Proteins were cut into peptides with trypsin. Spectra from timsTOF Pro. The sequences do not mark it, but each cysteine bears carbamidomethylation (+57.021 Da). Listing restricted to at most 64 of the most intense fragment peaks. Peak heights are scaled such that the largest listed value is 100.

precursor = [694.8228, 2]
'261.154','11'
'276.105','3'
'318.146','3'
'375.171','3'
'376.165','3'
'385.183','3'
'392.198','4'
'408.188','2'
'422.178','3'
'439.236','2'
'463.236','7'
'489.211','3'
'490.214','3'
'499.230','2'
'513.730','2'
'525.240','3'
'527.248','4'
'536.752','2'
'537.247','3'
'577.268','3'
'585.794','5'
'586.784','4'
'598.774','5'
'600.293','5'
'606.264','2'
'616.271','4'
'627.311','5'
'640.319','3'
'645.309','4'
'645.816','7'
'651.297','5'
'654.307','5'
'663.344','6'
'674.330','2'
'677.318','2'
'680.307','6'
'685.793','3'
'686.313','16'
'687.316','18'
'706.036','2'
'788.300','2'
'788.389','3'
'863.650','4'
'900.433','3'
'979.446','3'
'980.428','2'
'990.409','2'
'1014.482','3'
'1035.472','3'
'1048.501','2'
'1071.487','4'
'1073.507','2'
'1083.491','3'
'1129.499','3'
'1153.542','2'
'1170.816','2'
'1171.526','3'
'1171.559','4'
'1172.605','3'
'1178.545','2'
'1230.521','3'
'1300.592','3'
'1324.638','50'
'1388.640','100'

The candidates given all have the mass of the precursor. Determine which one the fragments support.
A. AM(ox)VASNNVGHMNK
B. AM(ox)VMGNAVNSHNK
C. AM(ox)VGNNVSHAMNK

Select C (AM(ox)VGNNVSHAMNK). Ion matches (b and y): 6 for A, 4 for B and 13 for C.

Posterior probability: 99%
Annotated peaks: 261.15 is y2, 318.15 is b3, 375.17 is b4, 385.18 is y7-NH3^2+, 392.20 is y3, 463.24 is y4, 489.21 is b5, 499.23 is b10^2+, 527.25 is y10-H2O^2+, 577.27 is y11-NH3^2+, 585.79 is y11^2+, 600.29 is y5, 686.31 is parent-NH3^2+, 687.32 is y6, 900.43 is y8, 979.45 is b10-H2O, 980.43 is b10-NH3, 1014.48 is y9, 1071.49 is y10, 1153.54 is y11-NH3, 1178.55 is b12-CH4SO, 1300.59 is y12-NH3, 1388.64 is parent